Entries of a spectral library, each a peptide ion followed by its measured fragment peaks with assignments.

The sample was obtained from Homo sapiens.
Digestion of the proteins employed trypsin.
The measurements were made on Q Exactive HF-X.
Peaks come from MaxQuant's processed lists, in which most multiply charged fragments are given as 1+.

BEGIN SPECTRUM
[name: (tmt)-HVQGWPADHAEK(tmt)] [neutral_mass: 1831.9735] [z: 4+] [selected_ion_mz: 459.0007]
101.071	0.09 = Q immonium
110.072	0.78 = H immonium
132.081	0.05
136.076	0.18
141.103	0.05 = int(PA-CO)
149.045	0.05
159.092	0.44 = W immonium
167.056	0.09
169.098	0.05 = int(PA)
170.121	0.07
173.150	0.08
175.119	0.17
176.160	0.07
184.119	0.06 = b1²⁺
209.104	0.05 = int(HA)
216.114	0.05
221.085	0.05
225.044	0.15
225.099	0.05 = int(DH-CO)
230.171	1.00 = tag ion
239.096	0.10
242.166	0.05
248.181	0.07
253.094	0.07 = int(DH)
284.125	0.16 = int(PAD)
299.063	0.10
331.219	0.05
332.222	0.07
339.235	0.15 = a1
359.214	0.25
360.217	0.59
367.230	0.66 = b1
376.277	0.39 = y1
377.240	0.08
393.189	0.07
405.210	0.07
421.184	0.05 = int(PADH)
431.291	0.22
447.314	0.05
464.272	0.11
466.299	0.22 = b2
487.309	0.06 = y2-H2O
498.771	0.12 = y7²⁺
505.320	0.33 = y2
532.379	0.16
573.336	0.12
576.357	0.38 = y3
594.358	0.18 = b3
601.331	0.07
651.379	0.18 = b4
681.354	0.05
713.416	0.26 = y4
760.495	0.05
809.465	0.06
828.444	0.10 = y5
899.480	0.11 = y6
917.620	0.52
978.524	0.07 = y7-H2O
997.537	0.17
1088.650	0.05
1375.842	0.34
1527.905	0.05
2073.347	0.06
2134.326	0.05
END SPECTRUM
Posterior probability: 0.99

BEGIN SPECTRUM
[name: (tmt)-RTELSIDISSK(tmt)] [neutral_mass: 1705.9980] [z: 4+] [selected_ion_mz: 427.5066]
102.055	0.01 = E immonium
110.071	0.03
120.081	0.08
136.076	0.07
147.077	0.02 = int(SS-CO)
173.129	0.02 = int(LS-CO)
175.072	0.01 = int(SS)
175.119	0.01
201.124	0.03 = int(LS)
230.171	0.14 = tag ion
232.158	0.01 = y2²⁺
283.145	0.01
294.688	0.02
313.247	0.01
376.277	0.27 = y1
410.296	0.02
433.298	0.02
445.297	0.01 = y2-H2O
447.314	0.02
463.309	0.28 = y2
473.799	0.02
477.324	0.02
514.320	0.10
532.330	0.03 = y3-H2O
540.304	0.02
544.331	0.05
550.341	0.16 = y3
599.336	0.04 = b3-NH3
614.383	0.01
616.363	0.10 = b3
701.453	0.03 = a4
707.393	0.02
712.421	0.03 = b4-NH3
729.447	0.03 = b4
786.468	0.03
788.484	0.10 = a5
798.469	0.07 = b5-H2O
799.456	0.03 = b5-NH3
816.480	0.28 = b5
883.557	0.02
887.466	0.04
901.569	0.13 = a6
912.557	0.01
929.564	0.09 = b6
947.592	0.03
972.606	0.12
1000.565	0.01
1026.580	0.02 = b7-H2O
1044.591	1.00 = b7
END SPECTRUM
Posterior probability: 0.99

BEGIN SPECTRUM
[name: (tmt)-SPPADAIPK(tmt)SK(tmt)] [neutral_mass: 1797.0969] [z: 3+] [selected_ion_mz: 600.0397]
100.112	0.04
110.072	0.15
136.076	0.04
155.126	0.03
156.123	0.03
158.130	0.03
169.097	0.03 = int(PA)
173.150	0.11
175.119	0.09
175.157	0.04
176.160	0.04
186.154	0.06
188.160	0.06
193.634	0.03
213.088	0.03
214.142	0.04
230.171	0.87 = tag ion
248.181	0.09
266.151	0.04 = int(PPA)
284.125	0.06 = int(PAD)
287.193	0.04
289.208	0.19 = a1
317.203	0.38 = b1
355.162	0.09 = int(PADA)
376.277	0.11 = y1
377.240	0.03
381.178	0.15 = int(PPAD)
384.245	0.04
386.261	0.07 = a2
424.220	0.03
452.215	0.11 = int(PPADA)
463.309	0.10 = y2
487.309	0.21
499.345	0.07
537.304	0.07
560.361	0.03
565.300	0.08 = int(PPADAI)
572.399	0.07
582.347	0.03 = b4
688.459	0.03
697.374	0.36 = b5
759.494	0.03
760.495	0.19
762.504	0.10
763.503	0.16
768.411	0.18 = b6
820.997	0.05
881.496	0.07 = b7
917.621	1.00 = y4
998.716	0.03
1030.706	0.09 = y5
1041.568	0.06
1044.574	0.04
1101.743	0.21 = y6
1198.693	0.11
1216.768	0.06 = y7
1229.741	0.03
1287.809	0.05 = y8
1324.789	0.09
1327.795	0.06
1384.860	0.19 = y9
1481.914	0.40 = y10
1642.992	0.23
1798.113	0.38 = precursor
END SPECTRUM
Posterior probability: 0.99